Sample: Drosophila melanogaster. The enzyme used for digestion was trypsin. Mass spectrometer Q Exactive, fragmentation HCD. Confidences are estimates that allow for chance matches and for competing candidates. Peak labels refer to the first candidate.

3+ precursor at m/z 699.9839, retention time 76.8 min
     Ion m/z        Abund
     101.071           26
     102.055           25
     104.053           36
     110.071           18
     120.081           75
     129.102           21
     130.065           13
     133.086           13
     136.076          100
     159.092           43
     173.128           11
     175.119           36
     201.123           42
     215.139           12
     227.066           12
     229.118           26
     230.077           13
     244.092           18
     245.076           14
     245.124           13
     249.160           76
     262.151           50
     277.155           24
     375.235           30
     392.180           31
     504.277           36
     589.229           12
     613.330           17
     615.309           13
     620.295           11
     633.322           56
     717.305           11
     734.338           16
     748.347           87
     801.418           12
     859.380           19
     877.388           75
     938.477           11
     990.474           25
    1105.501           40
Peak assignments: y1 +R 175.119, y2 +S 262.151, y3 +I 375.235, y4 +E 504.277, y5 +E 633.322, y6 +D 748.347, y7 +E 877.388, y8 +L 990.474, y9 +D 1105.501, b2 +YI 277.155, b3 +D 392.180, b5 +LD 620.295, b6 +N 734.338, y2-NH3 245.124, y5-H2O 615.309, y7-H2O 859.380, b6-NH3 717.305, a2 249.160, internal IS-CO 173.128, internal IS 201.123, internal ED-H2O 227.066, internal ID 229.118, internal DN 230.077, internal QD 244.092, internal ED 245.076, Q immonium 101.071, E immonium 102.055, M immonium 104.053, Y immonium 136.076
Sequence: YIDLDNMQDLEDEEISR [99%]
Mods: none | Elemental formula: C87H136N22O36S | Theoretical neutral mass: 2096.9208 Da | Precursor error: +4.3 ppm | Intensity explained: 80% | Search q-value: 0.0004 | Order not fixed by the main ion series: Y1-I2, L4-D5, M7-Q8